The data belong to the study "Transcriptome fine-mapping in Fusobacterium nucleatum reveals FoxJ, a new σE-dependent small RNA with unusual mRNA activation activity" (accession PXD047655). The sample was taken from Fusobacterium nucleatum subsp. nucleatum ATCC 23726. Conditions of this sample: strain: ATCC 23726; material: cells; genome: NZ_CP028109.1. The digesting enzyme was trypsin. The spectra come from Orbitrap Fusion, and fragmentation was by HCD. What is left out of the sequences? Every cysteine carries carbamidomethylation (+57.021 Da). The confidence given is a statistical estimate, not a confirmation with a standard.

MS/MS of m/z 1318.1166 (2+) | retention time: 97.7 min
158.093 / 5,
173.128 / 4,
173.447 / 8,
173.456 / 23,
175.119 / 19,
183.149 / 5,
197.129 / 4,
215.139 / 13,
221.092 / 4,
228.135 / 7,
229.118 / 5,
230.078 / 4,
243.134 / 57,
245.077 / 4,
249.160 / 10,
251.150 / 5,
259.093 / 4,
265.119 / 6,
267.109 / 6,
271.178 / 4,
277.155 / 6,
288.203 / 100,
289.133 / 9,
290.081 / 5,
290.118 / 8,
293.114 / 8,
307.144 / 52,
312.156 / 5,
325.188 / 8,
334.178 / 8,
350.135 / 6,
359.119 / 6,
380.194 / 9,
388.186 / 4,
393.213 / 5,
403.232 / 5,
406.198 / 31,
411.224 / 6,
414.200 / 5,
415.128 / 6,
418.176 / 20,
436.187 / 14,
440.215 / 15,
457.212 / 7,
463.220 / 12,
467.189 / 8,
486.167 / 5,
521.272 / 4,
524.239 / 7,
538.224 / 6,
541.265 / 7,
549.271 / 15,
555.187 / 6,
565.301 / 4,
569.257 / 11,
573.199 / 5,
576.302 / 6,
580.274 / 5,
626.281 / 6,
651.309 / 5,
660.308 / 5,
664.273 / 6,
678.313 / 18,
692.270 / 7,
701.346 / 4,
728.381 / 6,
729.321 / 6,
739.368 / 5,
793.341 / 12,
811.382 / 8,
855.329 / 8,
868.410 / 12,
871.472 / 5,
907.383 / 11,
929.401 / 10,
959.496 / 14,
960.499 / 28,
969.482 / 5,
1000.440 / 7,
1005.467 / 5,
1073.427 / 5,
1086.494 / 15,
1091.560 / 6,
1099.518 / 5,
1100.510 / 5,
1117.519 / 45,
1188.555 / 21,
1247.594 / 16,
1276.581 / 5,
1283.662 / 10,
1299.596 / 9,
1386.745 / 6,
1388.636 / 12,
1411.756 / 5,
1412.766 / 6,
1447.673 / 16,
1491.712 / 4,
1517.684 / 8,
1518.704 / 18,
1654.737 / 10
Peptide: LEYIGYELHEAEAPLNDELECK
Conf.: 99%
Other contenders: none in contention
Bond coverage: 16 of 21 | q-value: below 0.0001 | Source protein: DNA-directed RNA polymerase subunit beta (rpoB, Q8RHI6) | Position in protein: 67-88
Annotated peaks:
215.139,a2
221.092,int(GY)
228.135,int(LN)
230.078,int(ND)
243.134,b2
245.077,int(DE)
249.160,int(YI-CO)
251.150,int(LH)
265.119,int(EY-CO)
267.109,int(HE)
277.155,int(YI)
289.133,y2-H2O
290.081,int(EC)
290.118,y2-NH3
293.114,int(EY)
307.144,y2
325.188,int(PLN)
334.178,int(YIG)
350.135,int(GYE)
359.119,int(NDE)
380.194,int(ELH)
388.186,b3-H2O
406.198,b3
411.224,int(EAPL)
418.176,y3-H2O
436.187,y3
440.215,int(PLND)
463.220,int(EYIG)
467.189,int(HEAE)
549.271,y4
569.257,int(PLNDE)
576.302,b5
660.308,y5-H2O
678.313,y5
739.368,b6
793.341,y6
868.410,b7
907.383,y7
1099.518,y9-H2O
1117.519,y9
1188.555,y10
1247.594,b10
1299.596,y11-H2O
1388.636,y12
1447.673,b12
1517.684,y13
1518.704,b13
1654.737,y14